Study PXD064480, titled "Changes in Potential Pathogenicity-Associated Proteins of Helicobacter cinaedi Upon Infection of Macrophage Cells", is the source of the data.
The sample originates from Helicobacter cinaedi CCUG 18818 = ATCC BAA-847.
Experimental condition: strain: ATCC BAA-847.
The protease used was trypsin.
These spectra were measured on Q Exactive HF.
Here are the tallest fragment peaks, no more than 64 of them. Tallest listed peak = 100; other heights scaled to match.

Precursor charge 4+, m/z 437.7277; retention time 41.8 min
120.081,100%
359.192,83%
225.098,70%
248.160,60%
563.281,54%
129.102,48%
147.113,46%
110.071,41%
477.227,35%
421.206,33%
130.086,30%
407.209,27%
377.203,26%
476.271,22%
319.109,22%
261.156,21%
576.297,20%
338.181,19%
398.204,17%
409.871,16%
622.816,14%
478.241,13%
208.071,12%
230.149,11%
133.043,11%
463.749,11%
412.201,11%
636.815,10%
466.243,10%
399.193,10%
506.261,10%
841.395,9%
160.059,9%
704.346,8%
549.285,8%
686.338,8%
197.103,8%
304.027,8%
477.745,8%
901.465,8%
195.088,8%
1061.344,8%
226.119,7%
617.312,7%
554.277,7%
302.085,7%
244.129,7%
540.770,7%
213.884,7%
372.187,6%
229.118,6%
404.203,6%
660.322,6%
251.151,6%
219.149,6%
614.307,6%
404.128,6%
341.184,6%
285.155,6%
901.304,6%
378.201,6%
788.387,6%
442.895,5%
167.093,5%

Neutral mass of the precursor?
By the relation M = (m/z − 1.00728) × 4, M is 1746.882 Da.

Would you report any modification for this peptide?
No reportable modification.

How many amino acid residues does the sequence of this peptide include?
It contains 15 residues.

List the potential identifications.
1. SHLQHTHIGNFVETK, 99%

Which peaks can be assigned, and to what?
y1 at 147.113, y2 at 248.160, y3 at 377.203, y4 at 476.271, b2 at 225.098, b3 at 338.181, b4 at 466.243, b6 at 704.346, b7++ at 421.206, b8++ at 477.745, b9++ at 506.261, b10++ at 563.281, b11++ at 636.815, y1-H2O at 129.102, y1-NH3 at 130.086, y2-H2O at 230.149, y3-H2O at 359.192, b7-H2O++ at 412.201, b10-H2O++ at 554.277, a2 at 197.103, int. VE at 229.118, int. HL at 251.151, int. IGN at 285.155, H immonium at 110.071, F immonium at 120.081

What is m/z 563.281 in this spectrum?
Ion b10++ is the peak at m/z 563.281: the first 10 residues (SHLQHTHIGN), charge 2+.

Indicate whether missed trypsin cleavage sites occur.
Zero missed sites.

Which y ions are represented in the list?
y1, y2, y3 and y4.